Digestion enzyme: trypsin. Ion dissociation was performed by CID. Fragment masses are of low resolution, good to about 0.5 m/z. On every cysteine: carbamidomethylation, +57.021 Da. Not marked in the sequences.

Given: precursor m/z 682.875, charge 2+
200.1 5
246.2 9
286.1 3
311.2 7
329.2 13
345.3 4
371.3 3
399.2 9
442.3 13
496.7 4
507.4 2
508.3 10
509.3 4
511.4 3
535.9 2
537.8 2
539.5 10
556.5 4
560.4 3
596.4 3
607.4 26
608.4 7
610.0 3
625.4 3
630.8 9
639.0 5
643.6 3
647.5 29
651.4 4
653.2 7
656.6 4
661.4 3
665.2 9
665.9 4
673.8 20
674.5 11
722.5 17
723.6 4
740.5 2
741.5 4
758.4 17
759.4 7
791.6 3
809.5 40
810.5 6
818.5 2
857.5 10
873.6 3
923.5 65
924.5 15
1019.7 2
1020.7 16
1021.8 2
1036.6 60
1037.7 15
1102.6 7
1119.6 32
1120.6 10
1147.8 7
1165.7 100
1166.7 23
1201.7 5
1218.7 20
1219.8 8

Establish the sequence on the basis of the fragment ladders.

With a charge of 2+, the precursor at m/z 682.875 amounts to 1363.735 Da as a neutral molecule.

y series, C-terminal end first, starting from the mass of water plus a proton (19.018):
y2 246.2: +227.2 = a gap (could be A + R, or K/Q + V, or L/I + N, in either order)
y3 345.3: +99.1 = V
y4 508.3: +163.0 = Y
y5 607.4: +99.1 = V
y6 722.5: +115.1 = D
y7 809.5: +87.0 = S
y8 923.5: +114.0 = N
y9 1036.6: +113.1 = L/I
y10 1165.7: +129.1 = E
Taking the last y ion from MH+ leaves 199.0 = a gap (could be A + K/Q, in either order)

b series read N-terminus first; origin at a proton (1.007):
b2 200.1: +199.1 = a gap (could be A + K/Q, in either order)
b3 329.2: +129.1 = E
b4 442.3: +113.1 = L/I
b5 556.5: +114.2 = N
b7 758.4: +201.9 = a gap (could be A + M, or D + S, or T + T, in either order)
b8 857.5: +99.1 = V
b9 1020.7: +163.2 = Y
b10 1119.6: +98.9 = V
b11 1218.7: +99.1 = V
Gap from the last b ion to MH+ - H2O: 128.0 = K/Q

Combined: (199.1 Da)ELNSDVYVV(K/Q). These steps give only the mass of each gap. L stands for leucine or isoleucine, which have the same mass.

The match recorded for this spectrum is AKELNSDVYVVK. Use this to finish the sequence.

199.1 = AK (calculated 199.132)
Whole peptide: calculated 1363.735 Da, measured 1363.735.

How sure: confident, 99%
Explained peaks: {"b2": 200.1, "y2": 246.2, "b3-H2O": 311.2, "b3": 329.2, "y3": 345.3, "b4": 442.3, "y4": 508.3, "y4 iso1": 509.3, "b5": 556.5, "y5": 607.4, "y5 iso1": 608.4, "b6-H2O": 625.4, "y11++": 647.5, "precursor-H2O++": 673.8, "y6": 722.5, "y6 iso1": 723.6, "b7-H2O": 740.5, "b7-NH3": 741.5, "b7": 758.4, "b7 iso1": 759.4, "y7-H2O": 791.6, "y7": 809.5, "y7 iso1": 810.5, "b8": 857.5, "y8": 923.5, "y8 iso1": 924.5, "b9": 1020.7, "b9 iso1": 1021.8, "y9": 1036.6, "y9 iso1": 1037.7, "b10-NH3": 1102.6, "b10": 1119.6, "b10 iso1": 1120.6, "y10": 1165.7, "y10 iso1": 1166.7, "b11-NH3": 1201.7, "b11": 1218.7, "b11 iso1": 1219.8}